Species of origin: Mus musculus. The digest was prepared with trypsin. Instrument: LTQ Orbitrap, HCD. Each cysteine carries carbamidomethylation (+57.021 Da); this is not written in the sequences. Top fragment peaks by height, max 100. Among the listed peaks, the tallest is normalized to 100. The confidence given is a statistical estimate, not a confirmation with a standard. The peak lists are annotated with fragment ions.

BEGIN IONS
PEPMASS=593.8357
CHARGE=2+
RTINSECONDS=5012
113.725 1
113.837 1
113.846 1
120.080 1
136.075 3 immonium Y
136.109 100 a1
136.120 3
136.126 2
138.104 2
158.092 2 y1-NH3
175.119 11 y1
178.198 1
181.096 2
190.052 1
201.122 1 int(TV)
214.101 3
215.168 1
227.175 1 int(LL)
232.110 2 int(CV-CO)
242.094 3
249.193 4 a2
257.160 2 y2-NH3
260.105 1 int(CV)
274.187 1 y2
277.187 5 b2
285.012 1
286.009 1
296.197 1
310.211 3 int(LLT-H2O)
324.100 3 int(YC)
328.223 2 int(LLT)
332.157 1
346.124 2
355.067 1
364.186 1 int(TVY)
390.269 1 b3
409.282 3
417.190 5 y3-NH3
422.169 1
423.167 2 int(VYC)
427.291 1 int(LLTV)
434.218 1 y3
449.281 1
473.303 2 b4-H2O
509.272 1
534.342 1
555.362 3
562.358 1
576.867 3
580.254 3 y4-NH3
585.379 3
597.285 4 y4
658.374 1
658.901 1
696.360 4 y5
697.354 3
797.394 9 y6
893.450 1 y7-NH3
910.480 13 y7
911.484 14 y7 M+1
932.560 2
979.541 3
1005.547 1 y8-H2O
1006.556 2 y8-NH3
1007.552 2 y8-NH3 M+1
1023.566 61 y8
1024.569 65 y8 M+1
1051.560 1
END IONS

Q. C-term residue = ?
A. Arginine (R)

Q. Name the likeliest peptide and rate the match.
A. [Dimethyl:2H(4)]-MLLTVYCVR
Match probability: 0.85
Alternative assignments: [Dimethyl:2H(4)]-MLITVYCVR 0.05

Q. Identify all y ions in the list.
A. y1, y2, y3, y4, y5, y6, y7 and y8.